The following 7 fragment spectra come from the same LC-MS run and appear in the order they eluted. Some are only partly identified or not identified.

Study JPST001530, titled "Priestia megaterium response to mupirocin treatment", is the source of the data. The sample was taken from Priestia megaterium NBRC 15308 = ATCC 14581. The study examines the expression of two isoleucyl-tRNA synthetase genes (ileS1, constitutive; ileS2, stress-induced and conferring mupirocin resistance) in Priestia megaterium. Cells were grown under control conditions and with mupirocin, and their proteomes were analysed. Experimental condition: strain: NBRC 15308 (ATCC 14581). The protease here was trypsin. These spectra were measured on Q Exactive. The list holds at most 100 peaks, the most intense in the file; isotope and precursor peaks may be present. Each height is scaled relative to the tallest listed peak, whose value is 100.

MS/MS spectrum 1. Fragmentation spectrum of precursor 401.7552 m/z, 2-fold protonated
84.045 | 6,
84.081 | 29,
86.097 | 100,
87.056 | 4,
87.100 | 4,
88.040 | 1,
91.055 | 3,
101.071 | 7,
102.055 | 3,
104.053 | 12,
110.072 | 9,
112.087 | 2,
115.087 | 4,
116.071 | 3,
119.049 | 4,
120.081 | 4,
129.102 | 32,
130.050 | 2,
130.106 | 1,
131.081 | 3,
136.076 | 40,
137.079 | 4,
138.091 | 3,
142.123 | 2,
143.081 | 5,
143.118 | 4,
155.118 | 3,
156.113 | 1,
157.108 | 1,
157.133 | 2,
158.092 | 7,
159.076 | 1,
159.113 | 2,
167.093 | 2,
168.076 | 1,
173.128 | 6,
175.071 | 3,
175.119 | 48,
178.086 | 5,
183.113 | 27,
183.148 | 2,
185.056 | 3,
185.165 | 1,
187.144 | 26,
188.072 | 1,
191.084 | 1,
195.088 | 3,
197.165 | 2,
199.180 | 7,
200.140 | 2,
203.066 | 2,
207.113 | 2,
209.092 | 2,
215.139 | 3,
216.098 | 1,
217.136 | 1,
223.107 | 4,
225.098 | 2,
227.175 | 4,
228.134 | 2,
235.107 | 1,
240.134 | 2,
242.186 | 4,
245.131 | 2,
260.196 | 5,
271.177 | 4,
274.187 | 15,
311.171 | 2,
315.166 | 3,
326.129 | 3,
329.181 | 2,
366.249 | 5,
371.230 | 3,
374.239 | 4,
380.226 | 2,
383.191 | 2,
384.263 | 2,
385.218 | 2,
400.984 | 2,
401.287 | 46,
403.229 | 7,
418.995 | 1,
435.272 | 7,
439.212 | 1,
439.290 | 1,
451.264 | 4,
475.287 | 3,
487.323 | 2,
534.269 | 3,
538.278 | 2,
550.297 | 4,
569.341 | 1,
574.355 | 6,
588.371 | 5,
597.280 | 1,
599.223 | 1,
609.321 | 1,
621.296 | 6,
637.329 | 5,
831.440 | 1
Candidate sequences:
1. TILTNIK	25%
2. ITLTNIK	10%
3. TIISQLK	5%
Neutral mass: 801.496 Da
Identified fragments (top candidate): 84.081: immonium K-NH3, 86.097: immonium L/I, 87.056: immonium N, 87.100: immonium L/I isotope, 129.102: y(1)-H2O, 130.106: y(1)-H2O isotope, 187.144: a(2), 215.139: b(2), 260.196: y(2), 311.171: LTN-H2O internal, 329.181: LTN internal, 374.239: y(3), 475.287: y(4), 588.371: y(5)
Likely interfering peptide: IKEPLSMEVR, charge 3, m/z 401.23; its peaks: 175.119: y(1), 242.186: b(2), 274.187: y(2), 371.230: b(3), 403.229: y(3), 534.269: y(4), 831.440: y(7)

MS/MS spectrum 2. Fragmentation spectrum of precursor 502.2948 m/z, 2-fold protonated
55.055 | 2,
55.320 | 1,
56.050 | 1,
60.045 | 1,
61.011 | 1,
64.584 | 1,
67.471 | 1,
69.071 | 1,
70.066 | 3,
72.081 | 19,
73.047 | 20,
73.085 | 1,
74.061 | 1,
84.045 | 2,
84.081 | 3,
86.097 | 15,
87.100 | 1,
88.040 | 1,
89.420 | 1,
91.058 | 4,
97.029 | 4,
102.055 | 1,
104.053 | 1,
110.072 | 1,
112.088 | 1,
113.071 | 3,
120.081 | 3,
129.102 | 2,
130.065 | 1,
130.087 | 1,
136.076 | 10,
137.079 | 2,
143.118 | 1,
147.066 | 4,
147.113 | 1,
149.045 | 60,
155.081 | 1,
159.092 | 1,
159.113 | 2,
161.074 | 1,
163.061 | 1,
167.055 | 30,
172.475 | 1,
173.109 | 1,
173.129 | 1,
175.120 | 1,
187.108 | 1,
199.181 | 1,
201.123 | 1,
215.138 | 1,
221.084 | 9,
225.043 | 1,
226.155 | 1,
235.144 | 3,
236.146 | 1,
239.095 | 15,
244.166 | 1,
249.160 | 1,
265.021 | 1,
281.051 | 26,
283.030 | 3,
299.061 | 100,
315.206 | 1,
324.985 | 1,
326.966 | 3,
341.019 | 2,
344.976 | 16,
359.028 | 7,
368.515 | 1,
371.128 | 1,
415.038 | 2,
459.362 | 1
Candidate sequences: unknown
Neutral mass: 1002.575 Da

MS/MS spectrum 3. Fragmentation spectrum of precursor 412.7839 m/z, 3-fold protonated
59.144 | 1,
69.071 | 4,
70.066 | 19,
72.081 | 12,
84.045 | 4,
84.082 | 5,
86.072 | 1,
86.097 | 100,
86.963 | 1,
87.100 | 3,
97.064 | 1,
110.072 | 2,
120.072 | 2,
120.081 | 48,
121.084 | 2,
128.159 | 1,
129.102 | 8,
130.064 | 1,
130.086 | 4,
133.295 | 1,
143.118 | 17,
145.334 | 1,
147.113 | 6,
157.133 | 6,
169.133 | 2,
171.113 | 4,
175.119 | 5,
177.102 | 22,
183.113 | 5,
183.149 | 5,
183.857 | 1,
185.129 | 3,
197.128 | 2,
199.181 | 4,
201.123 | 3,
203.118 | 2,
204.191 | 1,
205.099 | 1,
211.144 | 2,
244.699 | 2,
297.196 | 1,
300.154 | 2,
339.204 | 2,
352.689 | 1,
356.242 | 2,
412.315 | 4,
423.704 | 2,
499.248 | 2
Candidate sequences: none found
Neutral mass: 1235.330 Da

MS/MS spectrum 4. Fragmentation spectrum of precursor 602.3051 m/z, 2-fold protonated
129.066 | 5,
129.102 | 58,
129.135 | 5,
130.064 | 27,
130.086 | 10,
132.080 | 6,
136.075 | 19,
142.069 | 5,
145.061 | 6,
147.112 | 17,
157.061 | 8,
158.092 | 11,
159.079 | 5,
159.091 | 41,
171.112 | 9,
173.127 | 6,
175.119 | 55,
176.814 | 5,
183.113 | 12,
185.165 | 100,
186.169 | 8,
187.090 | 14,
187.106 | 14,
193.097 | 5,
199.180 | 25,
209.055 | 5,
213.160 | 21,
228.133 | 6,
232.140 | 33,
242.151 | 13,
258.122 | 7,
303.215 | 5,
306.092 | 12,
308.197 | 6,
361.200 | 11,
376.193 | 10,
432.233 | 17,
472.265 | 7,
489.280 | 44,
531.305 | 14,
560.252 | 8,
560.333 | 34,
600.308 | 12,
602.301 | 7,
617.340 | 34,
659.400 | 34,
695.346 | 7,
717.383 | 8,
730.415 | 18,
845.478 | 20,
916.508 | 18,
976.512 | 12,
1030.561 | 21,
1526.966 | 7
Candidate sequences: unknown
Neutral mass: 1202.596 Da

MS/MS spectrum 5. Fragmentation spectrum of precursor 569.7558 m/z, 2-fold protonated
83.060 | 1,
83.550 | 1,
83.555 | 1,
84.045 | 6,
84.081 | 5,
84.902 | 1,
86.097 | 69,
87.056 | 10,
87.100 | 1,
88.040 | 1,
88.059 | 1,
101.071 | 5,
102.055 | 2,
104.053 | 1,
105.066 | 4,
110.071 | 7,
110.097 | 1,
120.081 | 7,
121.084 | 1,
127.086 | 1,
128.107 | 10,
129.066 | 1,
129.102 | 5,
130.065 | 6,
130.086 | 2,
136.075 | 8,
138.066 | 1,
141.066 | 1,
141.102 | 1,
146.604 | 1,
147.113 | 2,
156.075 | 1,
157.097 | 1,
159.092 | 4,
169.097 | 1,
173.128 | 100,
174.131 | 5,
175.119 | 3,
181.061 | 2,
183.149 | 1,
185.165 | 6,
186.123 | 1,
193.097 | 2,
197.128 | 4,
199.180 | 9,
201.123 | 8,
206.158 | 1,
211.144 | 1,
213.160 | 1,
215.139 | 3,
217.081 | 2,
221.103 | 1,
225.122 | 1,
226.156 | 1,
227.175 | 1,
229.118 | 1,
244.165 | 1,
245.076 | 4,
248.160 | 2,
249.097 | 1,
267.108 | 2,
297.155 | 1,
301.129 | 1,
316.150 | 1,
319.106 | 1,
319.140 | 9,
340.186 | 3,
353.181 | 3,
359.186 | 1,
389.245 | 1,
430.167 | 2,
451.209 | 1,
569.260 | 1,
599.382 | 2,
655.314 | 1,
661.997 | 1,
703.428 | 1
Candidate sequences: none found
Neutral mass: 1137.497 Da

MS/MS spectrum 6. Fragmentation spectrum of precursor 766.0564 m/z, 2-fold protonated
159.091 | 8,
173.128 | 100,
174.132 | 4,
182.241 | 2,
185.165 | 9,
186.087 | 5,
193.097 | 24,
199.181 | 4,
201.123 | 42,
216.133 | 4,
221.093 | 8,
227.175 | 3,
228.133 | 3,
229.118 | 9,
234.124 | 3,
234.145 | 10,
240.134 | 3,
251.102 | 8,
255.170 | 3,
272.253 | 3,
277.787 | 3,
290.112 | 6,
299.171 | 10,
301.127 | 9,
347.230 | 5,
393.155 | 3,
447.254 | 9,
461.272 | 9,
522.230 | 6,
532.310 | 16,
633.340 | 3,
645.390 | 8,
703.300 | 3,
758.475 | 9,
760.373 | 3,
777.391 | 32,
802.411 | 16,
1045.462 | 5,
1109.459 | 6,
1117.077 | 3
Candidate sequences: unidentified
Neutral mass: 1530.098 Da

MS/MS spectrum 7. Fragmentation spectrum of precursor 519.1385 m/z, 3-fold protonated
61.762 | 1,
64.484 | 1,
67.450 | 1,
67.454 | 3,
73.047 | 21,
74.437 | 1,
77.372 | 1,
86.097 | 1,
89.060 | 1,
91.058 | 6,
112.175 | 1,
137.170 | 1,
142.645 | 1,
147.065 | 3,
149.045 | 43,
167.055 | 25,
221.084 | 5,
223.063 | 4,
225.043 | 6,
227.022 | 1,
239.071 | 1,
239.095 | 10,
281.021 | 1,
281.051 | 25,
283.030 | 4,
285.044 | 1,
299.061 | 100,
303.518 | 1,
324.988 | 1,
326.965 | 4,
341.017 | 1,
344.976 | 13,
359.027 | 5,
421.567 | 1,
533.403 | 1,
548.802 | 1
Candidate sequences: unidentified
Neutral mass: 1554.394 Da